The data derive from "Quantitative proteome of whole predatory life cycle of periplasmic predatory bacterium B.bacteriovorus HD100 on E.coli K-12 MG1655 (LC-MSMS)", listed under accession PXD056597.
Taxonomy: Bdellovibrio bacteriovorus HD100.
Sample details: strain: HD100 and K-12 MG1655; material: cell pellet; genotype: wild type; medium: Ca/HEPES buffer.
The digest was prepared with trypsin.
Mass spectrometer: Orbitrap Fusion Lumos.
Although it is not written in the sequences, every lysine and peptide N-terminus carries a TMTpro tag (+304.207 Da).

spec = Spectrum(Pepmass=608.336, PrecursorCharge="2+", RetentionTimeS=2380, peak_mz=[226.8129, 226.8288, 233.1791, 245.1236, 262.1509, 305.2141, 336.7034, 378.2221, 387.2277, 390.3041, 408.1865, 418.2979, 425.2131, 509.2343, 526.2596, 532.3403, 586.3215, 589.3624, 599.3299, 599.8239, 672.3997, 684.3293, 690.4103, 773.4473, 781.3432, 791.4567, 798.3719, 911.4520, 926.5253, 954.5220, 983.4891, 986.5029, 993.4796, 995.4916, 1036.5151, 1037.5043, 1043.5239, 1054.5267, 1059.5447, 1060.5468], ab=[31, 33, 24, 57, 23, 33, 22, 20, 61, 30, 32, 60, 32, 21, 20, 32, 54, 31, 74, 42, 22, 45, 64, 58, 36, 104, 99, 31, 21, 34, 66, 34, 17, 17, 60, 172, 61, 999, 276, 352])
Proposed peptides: {"LNGTTYSR": "99%"}
Formula: C46[13C]7H87N13[15N]2O17; Share of listed intensity explained: 29%; Species: Bdellovibrio bacteriovorus; Order taken from the database: S7-R8
Peak assignments:
791.46  b5
798.37  y7
599.33  precursor-18^2+
690.41  b4
418.30  b1
773.45  b5-18
245.12  y2-17
684.33  y6
599.82  precursor-17^2+
781.34  y7-17
954.52  b6
305.21  intact tag
532.34  b2
425.21  y3
408.19  y3-17
589.36  b3
390.30  a1
262.15  y2
672.40  b4-18
926.53  a6
509.23  y4-17
526.26  y4